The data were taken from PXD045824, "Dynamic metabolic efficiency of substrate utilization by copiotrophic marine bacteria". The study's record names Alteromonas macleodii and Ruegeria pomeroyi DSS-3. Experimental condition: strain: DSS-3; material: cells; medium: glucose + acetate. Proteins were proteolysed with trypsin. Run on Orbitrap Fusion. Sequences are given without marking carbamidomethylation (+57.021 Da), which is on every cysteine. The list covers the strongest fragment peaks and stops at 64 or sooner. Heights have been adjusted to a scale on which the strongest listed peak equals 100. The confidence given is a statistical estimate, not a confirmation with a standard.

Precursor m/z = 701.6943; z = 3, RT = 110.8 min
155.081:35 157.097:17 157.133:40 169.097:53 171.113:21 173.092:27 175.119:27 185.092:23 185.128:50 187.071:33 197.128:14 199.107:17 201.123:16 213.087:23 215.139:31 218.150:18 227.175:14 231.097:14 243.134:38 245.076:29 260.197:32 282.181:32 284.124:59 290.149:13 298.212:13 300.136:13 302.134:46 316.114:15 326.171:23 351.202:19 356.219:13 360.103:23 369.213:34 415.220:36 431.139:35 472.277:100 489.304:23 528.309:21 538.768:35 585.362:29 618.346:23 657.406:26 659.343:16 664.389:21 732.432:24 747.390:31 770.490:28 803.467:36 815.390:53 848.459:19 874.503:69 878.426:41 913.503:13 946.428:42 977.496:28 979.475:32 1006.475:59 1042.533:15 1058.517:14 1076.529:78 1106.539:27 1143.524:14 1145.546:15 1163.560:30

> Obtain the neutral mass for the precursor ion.
Computed: 2102.061 Da. Method: (m/z − 1.00728) × 3.

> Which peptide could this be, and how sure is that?
1) ATEILMPALSPTMEEGTLAK (very high)

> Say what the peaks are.
155.081 b2-H2O, 173.092 b2, 201.123 y2-NH3, 218.150 y2, 282.181 internal-PAL, 284.124 b3-H2O, 300.136 internal-MPA, 302.134 b3, 316.114 internal-EEG, 356.219 internal-EIL, 369.213 internal-PALS, 415.220 b4, 472.277 y5-NH3, 489.304 y5, 538.768 y10^2, 618.346 y6, 659.343 b6, 747.390 y7, 878.426 y8, 979.475 y9, 1058.517 y10-H2O, 1076.529 y10, 1145.546 y11-H2O, 1163.560 y11

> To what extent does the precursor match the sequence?
From the calculated m/z, 701.6953, an error of -1.4 ppm follows.